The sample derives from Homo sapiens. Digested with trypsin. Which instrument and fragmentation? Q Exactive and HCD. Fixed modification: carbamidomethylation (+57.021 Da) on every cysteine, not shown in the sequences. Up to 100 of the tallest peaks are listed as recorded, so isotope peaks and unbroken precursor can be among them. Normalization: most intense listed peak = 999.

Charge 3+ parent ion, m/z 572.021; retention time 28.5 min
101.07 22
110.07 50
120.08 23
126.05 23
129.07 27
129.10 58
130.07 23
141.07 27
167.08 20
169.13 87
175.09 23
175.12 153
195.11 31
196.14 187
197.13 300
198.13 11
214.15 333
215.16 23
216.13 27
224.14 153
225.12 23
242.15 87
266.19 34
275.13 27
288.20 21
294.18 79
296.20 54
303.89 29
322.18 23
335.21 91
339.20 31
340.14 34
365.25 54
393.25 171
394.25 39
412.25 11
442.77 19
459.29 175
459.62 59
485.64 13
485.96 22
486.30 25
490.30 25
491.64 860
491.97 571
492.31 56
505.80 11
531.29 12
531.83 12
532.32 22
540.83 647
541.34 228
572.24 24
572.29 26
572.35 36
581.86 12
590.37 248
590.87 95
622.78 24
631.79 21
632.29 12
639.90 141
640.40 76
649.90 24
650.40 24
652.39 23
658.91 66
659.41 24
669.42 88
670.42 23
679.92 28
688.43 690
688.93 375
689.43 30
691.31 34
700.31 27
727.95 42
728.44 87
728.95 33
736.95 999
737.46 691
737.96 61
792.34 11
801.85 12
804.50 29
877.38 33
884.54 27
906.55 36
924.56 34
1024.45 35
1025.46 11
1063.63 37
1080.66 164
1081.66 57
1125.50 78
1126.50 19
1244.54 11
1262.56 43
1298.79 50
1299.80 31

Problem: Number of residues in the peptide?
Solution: 16 residues long.

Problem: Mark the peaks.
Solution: 736.95 y14^2+, 491.64 y14^3+, 737.46 y14^2+ isotope, 688.43 y13^2+, 540.83 y10^2+, 491.97 y14^3+ isotope, 688.93 y13^2+ isotope, 214.15 a2, 197.13 int. PV, 590.37 y11^2+, 541.34 y10^2+ isotope, 459.29 y13^3+, 393.25 int. PPVV, 1080.66 y10, 175.12 y1, 224.14 b2-H2O, 639.90 y12^2+, 590.87 y11^2+ isotope, 335.21 y6^2+, 669.42 y6, 242.15 b2, 169.13 int. PV-CO, 728.44 y14-NH3^2+, 294.18 int. PPV, 640.40 y12^2+ isotope, 737.96 y14^2+ 2nd isotope, 459.62 y13^3+ isotope, 1081.66 y10 isotope, 492.31 y14^3+ 2nd isotope, 296.20 int. PVV, 727.95 y14-H2O^2+, 394.25 int. PPVV isotope, 1063.63 y10-NH3, 728.95 y14-NH3^2+ isotope, 339.20 b3, 195.11 int. PP, 689.43 y13^2+ 2nd isotope, 679.92 y13-NH3^2+, 884.54 y8, 216.13 int. SK, 129.07 int. GA, 490.30 int. PPVVP, 322.18 b3-NH3, 670.42 y6 isotope, 215.16 a2 isotope, 652.39 y6-NH3, 225.12 b2-NH3, 101.07 a1, 532.32 y10-NH3^2+, 442.77 y8^2+, 531.83 y10-H2O^2+, 581.86 y11-NH3^2+, 198.13 int. PV isotope, 412.25 int. PVSK

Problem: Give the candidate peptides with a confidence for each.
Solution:
#1 QLPPVVPVSKPGALRR - 0.99